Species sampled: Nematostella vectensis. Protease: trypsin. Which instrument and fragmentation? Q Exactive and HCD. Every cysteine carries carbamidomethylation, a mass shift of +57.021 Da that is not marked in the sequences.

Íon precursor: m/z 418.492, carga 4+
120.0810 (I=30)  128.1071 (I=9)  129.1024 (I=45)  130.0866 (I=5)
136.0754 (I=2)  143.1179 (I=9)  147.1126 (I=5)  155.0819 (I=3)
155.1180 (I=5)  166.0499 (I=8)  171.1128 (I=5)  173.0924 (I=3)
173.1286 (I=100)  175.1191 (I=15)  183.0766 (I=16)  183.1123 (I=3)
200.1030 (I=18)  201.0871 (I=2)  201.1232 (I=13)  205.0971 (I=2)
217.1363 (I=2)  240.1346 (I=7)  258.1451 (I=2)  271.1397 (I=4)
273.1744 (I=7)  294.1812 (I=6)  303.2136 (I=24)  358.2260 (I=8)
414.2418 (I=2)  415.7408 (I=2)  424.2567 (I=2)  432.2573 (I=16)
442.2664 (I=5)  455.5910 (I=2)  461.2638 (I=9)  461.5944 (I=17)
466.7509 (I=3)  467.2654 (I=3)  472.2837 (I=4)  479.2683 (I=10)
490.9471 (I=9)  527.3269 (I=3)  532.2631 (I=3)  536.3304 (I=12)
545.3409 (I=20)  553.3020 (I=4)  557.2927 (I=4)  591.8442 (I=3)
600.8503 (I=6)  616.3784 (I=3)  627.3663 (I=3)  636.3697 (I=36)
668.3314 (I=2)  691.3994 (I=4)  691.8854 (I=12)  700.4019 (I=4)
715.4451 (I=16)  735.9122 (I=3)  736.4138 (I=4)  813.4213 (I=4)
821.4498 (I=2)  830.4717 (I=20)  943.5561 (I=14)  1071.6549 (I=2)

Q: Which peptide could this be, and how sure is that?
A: TVAQAEKLDGLLEKR
Estimated confidence: near certain

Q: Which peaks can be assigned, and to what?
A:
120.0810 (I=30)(n/a)  128.1071 (I=9)(n/a)  129.1024 (I=45)(n/a)  130.0866 (I=5)(n/a)
136.0754 (I=2)(n/a)  143.1179 (I=9)(int. VA-CO)  147.1126 (I=5)(n/a)  155.0819 (I=3)(n/a)
155.1180 (I=5)(n/a)  166.0499 (I=8)(n/a)  171.1128 (I=5)(int. VA)  173.0924 (I=3)(int. AE-CO)
173.1286 (I=100)(a2)  175.1191 (I=15)(y1)  183.0766 (I=16)(int. AE-H2O)  183.1123 (I=3)(b2-H2O)
200.1030 (I=18)(int. AQ)  201.0871 (I=2)(int. AE)  201.1232 (I=13)(b2)  205.0971 (I=2)(n/a)
217.1363 (I=2)(n/a)  240.1346 (I=7)(int. EK-H2O)  258.1451 (I=2)(int. EK)  271.1397 (I=4)(int. AQA)
273.1744 (I=7)(y4++)  294.1812 (I=6)(n/a)  303.2136 (I=24)(y2)  358.2260 (I=8)(y6++)
414.2418 (I=2)(n/a)  415.7408 (I=2)(y7++)  424.2567 (I=2)(n/a)  432.2573 (I=16)(y3)
442.2664 (I=5)(int. AEKL)  455.5910 (I=2)(n/a)  461.2638 (I=9)(n/a)  461.5944 (I=17)(n/a)
466.7509 (I=3)(n/a)  467.2654 (I=3)(y12+++)  472.2837 (I=4)(y8++)  479.2683 (I=10)(n/a)
490.9471 (I=9)(y13+++)  527.3269 (I=3)(y4-H2O)  532.2631 (I=3)(n/a)  536.3304 (I=12)(y9++)
545.3409 (I=20)(y4)  553.3020 (I=4)(n/a)  557.2927 (I=4)(n/a)  591.8442 (I=3)(y10-H2O++)
600.8503 (I=6)(y10++)  616.3784 (I=3)(n/a)  627.3663 (I=3)(y11-H2O++)  636.3697 (I=36)(y11++)
668.3314 (I=2)(n/a)  691.3994 (I=4)(y12-H2O++)  691.8854 (I=12)(y12-NH3++)  700.4019 (I=4)(y12++)
715.4451 (I=16)(y6)  735.9122 (I=3)(y13++)  736.4138 (I=4)(y13++ 13C)  813.4213 (I=4)(n/a)
821.4498 (I=2)(n/a)  830.4717 (I=20)(y7)  943.5561 (I=14)(y8)  1071.6549 (I=2)(y9)